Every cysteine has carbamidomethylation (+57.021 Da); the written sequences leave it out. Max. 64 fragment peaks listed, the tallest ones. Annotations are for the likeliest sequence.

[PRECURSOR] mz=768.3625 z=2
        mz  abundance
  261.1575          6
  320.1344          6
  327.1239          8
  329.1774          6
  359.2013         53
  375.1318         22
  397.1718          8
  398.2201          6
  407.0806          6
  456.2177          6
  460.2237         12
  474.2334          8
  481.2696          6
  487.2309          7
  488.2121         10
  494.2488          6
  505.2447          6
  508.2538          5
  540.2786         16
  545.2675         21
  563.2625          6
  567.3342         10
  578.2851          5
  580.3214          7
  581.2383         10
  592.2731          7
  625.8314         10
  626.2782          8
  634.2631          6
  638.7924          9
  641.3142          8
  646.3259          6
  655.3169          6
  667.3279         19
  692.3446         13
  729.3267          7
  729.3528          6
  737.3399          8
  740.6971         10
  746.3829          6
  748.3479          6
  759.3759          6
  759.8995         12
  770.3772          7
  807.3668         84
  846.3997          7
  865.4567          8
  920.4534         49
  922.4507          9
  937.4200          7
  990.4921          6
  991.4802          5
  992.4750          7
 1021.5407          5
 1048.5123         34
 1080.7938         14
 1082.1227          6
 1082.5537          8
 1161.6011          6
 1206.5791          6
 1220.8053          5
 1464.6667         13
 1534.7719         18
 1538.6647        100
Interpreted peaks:
359.2013  y3
375.1318  b4
456.2177  y4-H2O
460.2237  a5
474.2334  y4
488.2121  b5
545.2675  y5
667.3279  y12++
692.3446  y6
729.3528  b7
807.3668  y7
920.4534  y8
1048.5123  y9
1161.6011  y10
1464.6667  y13
Top candidate: AMGN(deam)LQIDFADPSR
Chance of being right: 98%
Calculated monoisotopic mass: 1534.7086 Da | Intensity explained: 43% | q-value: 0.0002 | Neutral mass: 1534.710 Da

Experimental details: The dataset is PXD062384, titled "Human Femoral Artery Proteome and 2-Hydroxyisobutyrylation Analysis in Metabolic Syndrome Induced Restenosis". This sample is of Homo sapiens origin. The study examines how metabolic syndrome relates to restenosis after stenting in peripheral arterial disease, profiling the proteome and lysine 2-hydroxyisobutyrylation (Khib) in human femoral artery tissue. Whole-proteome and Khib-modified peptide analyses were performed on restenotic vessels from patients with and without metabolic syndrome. The peptides result from digestion with trypsin. Run on timsTOF Pro. Where isotope peaks gave a fragment's charge, it was converted to its singly charged m/z.